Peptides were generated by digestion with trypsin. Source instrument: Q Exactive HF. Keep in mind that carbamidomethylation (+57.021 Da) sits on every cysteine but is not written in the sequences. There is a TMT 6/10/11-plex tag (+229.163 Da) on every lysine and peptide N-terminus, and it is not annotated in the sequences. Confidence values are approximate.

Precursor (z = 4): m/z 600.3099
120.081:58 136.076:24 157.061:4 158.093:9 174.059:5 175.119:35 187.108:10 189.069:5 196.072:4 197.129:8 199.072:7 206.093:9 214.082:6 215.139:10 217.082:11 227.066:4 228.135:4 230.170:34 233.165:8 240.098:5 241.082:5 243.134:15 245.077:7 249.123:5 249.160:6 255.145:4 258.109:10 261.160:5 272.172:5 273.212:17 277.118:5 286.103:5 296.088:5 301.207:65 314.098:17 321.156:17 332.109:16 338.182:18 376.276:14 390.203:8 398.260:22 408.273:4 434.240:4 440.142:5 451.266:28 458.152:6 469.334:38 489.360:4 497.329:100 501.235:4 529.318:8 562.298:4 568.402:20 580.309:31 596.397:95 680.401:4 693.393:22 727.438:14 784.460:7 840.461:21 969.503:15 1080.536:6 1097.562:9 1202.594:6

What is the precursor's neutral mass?
Neutral mass: 2397.210 Da; formula: (m/z − 1.00728) × 4.

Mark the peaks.
120.08 = F immonium, 136.08 = Y immonium, 158.09 = y1-NH3, 175.12 = y1, 189.07 = MG internal, 197.13 = PV internal, 199.07 = SE-H2O internal, 215.14 = LE-CO internal, 217.08 = SE internal, 227.07 = ED-H2O internal, 228.14 = VQ internal, 230.17 = whole tag, 233.17 = FL-CO internal, 240.10 = QE-H2O internal, 243.13 = LE internal, 245.08 = ED internal, 249.12 = EF-CO internal, 258.11 = QE internal, 261.16 = FL internal, 273.21 = a1, 277.12 = EF internal, 301.21 = b1, 314.10 = SED-H2O internal, 321.16 = y2-NH3, 332.11 = SED internal, 338.18 = y2, 390.20 = EFL internal, 398.26 = b2, 434.24 = y3-NH3, 451.27 = y3, 469.33 = a3, 497.33 = b3, 562.30 = y4-H2O, 568.40 = a4, 580.31 = y4, 596.40 = b4, 693.39 = y5, 727.44 = b5, 784.46 = b6, 840.46 = y6, 969.50 = y7, 1080.54 = y8-NH3, 1097.56 = y8, 1202.59 = b10

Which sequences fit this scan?
  APVVMGSSEDVQEFLEIYR, probability 0.99